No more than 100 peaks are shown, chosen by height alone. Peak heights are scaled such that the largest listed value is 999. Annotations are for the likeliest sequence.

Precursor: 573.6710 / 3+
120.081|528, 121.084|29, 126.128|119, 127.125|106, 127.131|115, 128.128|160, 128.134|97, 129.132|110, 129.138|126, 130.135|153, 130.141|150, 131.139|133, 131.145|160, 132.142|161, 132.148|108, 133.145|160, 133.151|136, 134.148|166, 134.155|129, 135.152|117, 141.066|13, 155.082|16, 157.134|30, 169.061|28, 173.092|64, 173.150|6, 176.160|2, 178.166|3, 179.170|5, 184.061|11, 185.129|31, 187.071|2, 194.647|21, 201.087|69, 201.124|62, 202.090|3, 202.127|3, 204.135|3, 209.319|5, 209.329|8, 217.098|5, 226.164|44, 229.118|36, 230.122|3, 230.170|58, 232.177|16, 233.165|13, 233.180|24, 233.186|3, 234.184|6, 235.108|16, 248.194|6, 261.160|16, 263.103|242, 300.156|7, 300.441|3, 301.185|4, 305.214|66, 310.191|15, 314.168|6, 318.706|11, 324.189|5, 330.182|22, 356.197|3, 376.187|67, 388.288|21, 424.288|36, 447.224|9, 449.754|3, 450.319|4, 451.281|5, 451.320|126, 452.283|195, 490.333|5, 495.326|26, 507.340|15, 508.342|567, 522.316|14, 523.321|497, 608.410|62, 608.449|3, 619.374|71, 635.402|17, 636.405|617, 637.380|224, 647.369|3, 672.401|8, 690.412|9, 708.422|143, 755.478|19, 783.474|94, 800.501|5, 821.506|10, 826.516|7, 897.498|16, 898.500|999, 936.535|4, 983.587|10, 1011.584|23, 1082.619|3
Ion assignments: {"451.320": "y1 +K[+304.2071]", "226.164": "y1++", "508.342": "y2 +G", "637.380": "y3 +E", "708.422": "y4 +A", "821.506": "y5 +L", "936.535": "y6 +D", "452.283": "b1 +[+304.2071]-F", "523.321": "b2 +A", "636.405": "b3 +L", "783.474": "b4 +F", "898.500": "b5 +D", "1011.584": "b6 +L", "1082.619": "b7 +A", "490.333": "y2-H2O", "619.374": "y3-H2O", "310.191": "y3-H2O++", "690.412": "y4-H2O", "424.288": "a1", "495.326": "a2", "608.410": "a3", "755.478": "a4", "983.587": "a6", "157.134": "int(AL-CO)", "169.061": "int(EG-H2O)", "173.092": "int(AE-CO)", "185.129": "int(AL)", "187.071": "int(EG)", "201.087": "int(AE)", "201.124": "int(DL-CO)", "229.118": "int(DL)", "233.165": "int(LF-CO)", "235.108": "int(FD-CO)", "261.160": "int(LF)", "263.103": "int(FD)", "300.156": "int(DLA)", "376.187": "int(LFD)", "447.224": "int(ALFD)", "120.081": "F immonium", "305.214": "intact tag", "126.128": "reporter", "127.125": "reporter", "127.131": "reporter", "128.128": "reporter", "128.134": "reporter", "129.132": "reporter", "129.138": "reporter", "130.135": "reporter", "130.141": "reporter", "131.139": "reporter", "131.145": "reporter", "132.142": "reporter", "132.148": "reporter", "133.145": "reporter", "133.151": "reporter", "134.148": "reporter", "134.155": "reporter", "135.152": "reporter", "121.084": "F immonium M+1", "202.090": "int(AE) M+1", "202.127": "int(DL-CO) M+1", "230.122": "int(DL) M+1"}
Hits:
- [+304.2071]-FALFDLAEGK[+304.2071]: 99%
PTMs: a TMTpro tag on the N-terminus and a TMTpro tag on K10 | Molecular formula: C69[13C]14H129N13[15N]4O21 | Theoretical neutral mass: 1717.9900 Da | Matched intensity: 95% | Protein: Myomesin-1 (MYOM1, P52179) | Position in protein: 697-706 | Organism: Homo sapiens

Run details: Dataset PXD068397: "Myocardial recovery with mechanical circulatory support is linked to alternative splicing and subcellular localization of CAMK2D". The sample was sourced from Homo sapiens. The digestion used trypsin. Source instrument: Q Exactive HF-X. The software merged each recognised isotope cluster into one peak at charge 1.